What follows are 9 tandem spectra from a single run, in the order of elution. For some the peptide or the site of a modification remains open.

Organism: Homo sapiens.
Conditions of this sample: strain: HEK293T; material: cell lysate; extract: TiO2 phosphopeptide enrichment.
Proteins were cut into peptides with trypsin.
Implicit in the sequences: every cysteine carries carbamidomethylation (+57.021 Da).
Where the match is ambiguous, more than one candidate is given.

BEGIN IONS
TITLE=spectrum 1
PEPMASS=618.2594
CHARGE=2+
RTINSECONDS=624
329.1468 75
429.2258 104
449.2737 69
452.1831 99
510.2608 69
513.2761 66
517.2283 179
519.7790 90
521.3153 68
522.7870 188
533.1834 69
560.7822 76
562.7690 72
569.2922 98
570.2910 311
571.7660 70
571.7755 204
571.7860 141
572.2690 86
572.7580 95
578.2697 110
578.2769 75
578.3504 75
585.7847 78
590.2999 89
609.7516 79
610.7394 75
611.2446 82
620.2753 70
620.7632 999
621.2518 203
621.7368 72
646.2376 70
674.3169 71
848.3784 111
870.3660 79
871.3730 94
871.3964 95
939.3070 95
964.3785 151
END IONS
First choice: SDLYS[Phospho]SGRDR - 0.50; alternatively SDLY[Phospho]SSGRDR - 0.35; alternatively SDLYSS[Phospho]GRDR - 0.05
The peaks do not settle the modification site.
Protein: RNA-binding motif protein, X chromosome (RBMX, P38159)
Peak assignments, taking the likeliest candidate: {"429.23": "y3-NH3", "517.23": "y8++", "590.30": "y5", "609.75": "parent-NH3++", "848.38": "b8-H3PO4"}

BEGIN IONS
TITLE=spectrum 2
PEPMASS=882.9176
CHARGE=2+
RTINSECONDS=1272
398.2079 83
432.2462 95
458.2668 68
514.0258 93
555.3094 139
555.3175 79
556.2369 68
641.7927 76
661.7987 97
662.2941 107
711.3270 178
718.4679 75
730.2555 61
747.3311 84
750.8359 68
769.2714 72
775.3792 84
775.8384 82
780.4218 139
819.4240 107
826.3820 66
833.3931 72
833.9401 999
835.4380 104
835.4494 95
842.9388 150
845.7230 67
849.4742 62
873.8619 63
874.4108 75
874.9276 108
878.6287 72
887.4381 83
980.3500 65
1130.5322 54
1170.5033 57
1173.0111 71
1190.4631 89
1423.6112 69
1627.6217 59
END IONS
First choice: ITEVSCKS[Phospho]PQPDPVK - 0.95; alternatively ITEVS[Phospho]CKSPQPDPVK - 0.05
The peaks do not settle the modification site.
Modified residues: phosphorylation on S8
Chemical formula: C72H122N19O28PS
Calculated monoisotopic mass: 1763.8165 Da
Protein: Proliferation marker protein Ki-67 (MKI67, P46013)
Peak assignments, taking the likeliest candidate: {"458.27": "y4", "555.32": "y5", "661.80": "y11++", "662.29": "y11++ M+1", "711.33": "y12++", "775.84": "y13++", "780.42": "y7", "826.38": "y14++", "833.94": "parent-H3PO4++", "874.41": "parent-NH3++", "887.44": "b8-H3PO4"}

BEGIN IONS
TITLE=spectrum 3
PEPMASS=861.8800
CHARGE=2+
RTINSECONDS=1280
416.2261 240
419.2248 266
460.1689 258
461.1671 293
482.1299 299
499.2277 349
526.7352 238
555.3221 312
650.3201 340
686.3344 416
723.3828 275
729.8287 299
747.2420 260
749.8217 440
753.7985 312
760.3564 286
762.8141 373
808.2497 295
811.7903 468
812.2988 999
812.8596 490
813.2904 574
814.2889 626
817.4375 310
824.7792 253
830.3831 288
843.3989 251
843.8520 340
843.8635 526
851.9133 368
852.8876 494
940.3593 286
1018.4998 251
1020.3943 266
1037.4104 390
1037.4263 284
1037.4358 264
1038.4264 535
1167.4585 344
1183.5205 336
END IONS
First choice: LISGDAEPT[Phospho]PEQEEK - 0.60
Peak assignments: {"686.33": "b7", "852.89": "parent-H2O++", "940.36": "y7", "1020.39": "y8-NH3", "1037.43": "y8"}

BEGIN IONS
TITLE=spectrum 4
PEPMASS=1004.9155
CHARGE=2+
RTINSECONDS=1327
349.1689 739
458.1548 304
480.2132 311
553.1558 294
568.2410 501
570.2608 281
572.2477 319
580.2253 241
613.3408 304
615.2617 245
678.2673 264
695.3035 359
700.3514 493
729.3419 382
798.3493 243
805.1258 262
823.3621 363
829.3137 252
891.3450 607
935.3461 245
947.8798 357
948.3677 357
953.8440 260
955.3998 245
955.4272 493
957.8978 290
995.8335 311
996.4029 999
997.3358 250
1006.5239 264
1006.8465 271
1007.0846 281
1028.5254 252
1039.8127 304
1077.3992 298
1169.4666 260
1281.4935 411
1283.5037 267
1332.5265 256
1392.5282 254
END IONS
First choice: INEELES[Phospho]QYQQSMDSK - 0.70; alternatively INEELESQY[Phospho]QQSMDSK - 0.15
The peaks do not settle the modification site.
Protein: Small acidic protein (SMAP, O00193)
Peak assignments, taking the likeliest candidate: {"349.17": "y3", "480.21": "y4", "678.27": "y6-NH3", "695.30": "y6", "823.36": "y7", "891.35": "y14++", "948.37": "y15++", "996.40": "parent-NH3++", "1281.49": "y10", "1392.53": "y11-H2O"}

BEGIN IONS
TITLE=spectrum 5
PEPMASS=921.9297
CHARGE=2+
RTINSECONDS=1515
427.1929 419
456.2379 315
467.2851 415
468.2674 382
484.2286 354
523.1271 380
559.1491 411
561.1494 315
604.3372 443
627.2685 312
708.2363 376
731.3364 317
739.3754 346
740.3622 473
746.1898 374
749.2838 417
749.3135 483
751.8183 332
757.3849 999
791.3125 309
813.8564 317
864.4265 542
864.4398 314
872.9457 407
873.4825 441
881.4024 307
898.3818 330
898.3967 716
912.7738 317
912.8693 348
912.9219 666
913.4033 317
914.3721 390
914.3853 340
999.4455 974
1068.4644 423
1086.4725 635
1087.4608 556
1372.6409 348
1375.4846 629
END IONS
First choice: QNQTTAISTPASSEIS[Phospho]K - 0.35; alternatively QNQTTAISTPASS[Phospho]EISK - 0.30; alternatively QNQTTAISTPAS[Phospho]SEISK - 0.20
The peaks do not settle the modification site.
Protein: E3 SUMO-protein ligase RanBP2 (RANBP2, P49792)
Peak assignments, taking the likeliest candidate: {"427.19": "y3", "627.27": "b6-NH3", "739.38": "b7-H2O", "740.36": "b7-NH3", "757.38": "b7", "872.95": "parent-H3PO4++", "898.40": "y8", "912.92": "parent-H2O++", "913.40": "parent-NH3++", "999.45": "y9", "1068.46": "y10-H2O", "1086.47": "y10"}

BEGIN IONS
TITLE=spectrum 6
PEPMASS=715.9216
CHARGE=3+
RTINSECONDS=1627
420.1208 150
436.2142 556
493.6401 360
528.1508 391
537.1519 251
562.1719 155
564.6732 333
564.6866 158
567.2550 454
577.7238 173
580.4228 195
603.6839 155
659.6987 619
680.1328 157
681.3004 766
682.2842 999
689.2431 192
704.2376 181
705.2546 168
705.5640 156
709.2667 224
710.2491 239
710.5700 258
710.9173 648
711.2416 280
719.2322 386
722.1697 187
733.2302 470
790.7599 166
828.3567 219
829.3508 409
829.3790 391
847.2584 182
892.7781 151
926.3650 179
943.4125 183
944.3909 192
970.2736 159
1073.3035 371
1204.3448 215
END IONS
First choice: GGHM[Oxidation]DDGGY[Phospho]SMNFNMSSSR - 0.80; alternatively GGHMDDGGY[Phospho]SM[Oxidation]NFNMSSSR - 0.10
The peaks do not settle the modification site.
Peak assignments, taking the likeliest candidate: {"436.21": "y4", "493.64": "b9++", "528.15": "b10-H2O++", "537.15": "b10++", "567.26": "y5", "659.70": "b12++", "681.30": "y6", "710.25": "parent-NH3+++", "733.23": "b13++", "828.36": "y7", "847.26": "b15-NH3++", "1073.30": "b10", "1204.34": "b11"}

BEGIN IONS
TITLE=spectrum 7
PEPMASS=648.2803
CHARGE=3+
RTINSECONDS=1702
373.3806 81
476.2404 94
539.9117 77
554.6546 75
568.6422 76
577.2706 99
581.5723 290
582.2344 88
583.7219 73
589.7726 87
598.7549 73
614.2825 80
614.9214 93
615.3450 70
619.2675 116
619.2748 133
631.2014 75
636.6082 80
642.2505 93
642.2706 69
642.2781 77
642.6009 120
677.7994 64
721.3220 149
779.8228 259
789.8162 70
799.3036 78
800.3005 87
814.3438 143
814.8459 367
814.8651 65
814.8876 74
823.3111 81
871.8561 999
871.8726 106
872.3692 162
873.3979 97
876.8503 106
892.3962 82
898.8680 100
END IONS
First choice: SLDADSFHY[Phospho]HTLEEAK - 0.90
Modified residues: phosphorylation on Y9
Chemical formula: C82H120N21O32P
Calculated monoisotopic mass: 1941.8146 Da
Protein: Uncharacterized protein C19orf44 (C19orf44, Q9H6X5)
Peak assignments: {"476.24": "y4", "619.27": "y15+++", "642.28": "parent-H2O+++", "642.60": "parent-NH3+++", "677.80": "y10++", "721.32": "y11++", "789.82": "b13-H2O++", "814.34": "y13++", "871.86": "y14++", "898.87": "b15++"}

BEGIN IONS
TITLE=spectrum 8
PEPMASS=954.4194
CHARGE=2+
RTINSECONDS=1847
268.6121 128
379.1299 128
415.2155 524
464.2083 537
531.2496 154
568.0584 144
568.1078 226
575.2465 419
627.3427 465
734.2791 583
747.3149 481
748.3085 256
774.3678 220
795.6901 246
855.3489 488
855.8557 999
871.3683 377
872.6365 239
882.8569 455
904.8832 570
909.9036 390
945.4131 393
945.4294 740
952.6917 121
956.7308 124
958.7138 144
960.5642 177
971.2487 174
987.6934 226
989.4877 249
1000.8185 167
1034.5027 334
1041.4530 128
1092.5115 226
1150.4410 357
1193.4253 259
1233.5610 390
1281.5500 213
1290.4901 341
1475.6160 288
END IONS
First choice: VVESPDFSKDEDY[Phospho]LGK - 0.90
Modified residues: phosphorylation on Y13
Chemical formula: C81H123N18O33P
Calculated monoisotopic mass: 1906.8238 Da
Protein: SEC23-interacting protein (SEC23IP, Q9Y6Y8)
Peak assignments: {"415.22": "b4", "747.31": "y12++", "774.37": "b7", "855.35": "y14++", "855.86": "y14++ M+1", "904.88": "y15++", "945.41": "parent-H2O++", "989.49": "b9", "1233.56": "b11", "1281.55": "y10", "1475.62": "y12-H2O"}

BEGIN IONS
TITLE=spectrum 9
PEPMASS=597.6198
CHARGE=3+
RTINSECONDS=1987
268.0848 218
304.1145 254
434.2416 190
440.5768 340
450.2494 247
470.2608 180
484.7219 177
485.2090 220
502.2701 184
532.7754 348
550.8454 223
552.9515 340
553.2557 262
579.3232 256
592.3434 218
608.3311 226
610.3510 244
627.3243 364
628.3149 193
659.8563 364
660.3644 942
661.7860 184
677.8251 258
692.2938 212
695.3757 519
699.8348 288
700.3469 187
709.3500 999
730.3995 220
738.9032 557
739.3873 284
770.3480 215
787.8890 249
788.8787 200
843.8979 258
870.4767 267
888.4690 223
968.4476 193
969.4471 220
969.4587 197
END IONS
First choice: SESAPTLHPYS[Phospho]PLSPK - 0.55; alternatively SESAPTLHPYSPLS[Phospho]PK - 0.35
The peaks do not settle the modification site.
Protein: RelA-associated inhibitor (PPP1R13L, Q8WUF5)
Peak assignments, taking the likeliest candidate: {"304.11": "b3", "484.72": "y8++", "553.26": "y9++", "610.35": "y6-H3PO4", "659.86": "y12-H3PO4++", "695.38": "y13-H3PO4++", "699.83": "y12-H2O++", "700.35": "y12-NH3++", "738.90": "y14-H3PO4++", "787.89": "y14++", "843.90": "y15-NH3++", "870.48": "y8-H3PO4", "968.45": "y8", "969.45": "y8 M+1", "969.46": "y8 M+1"}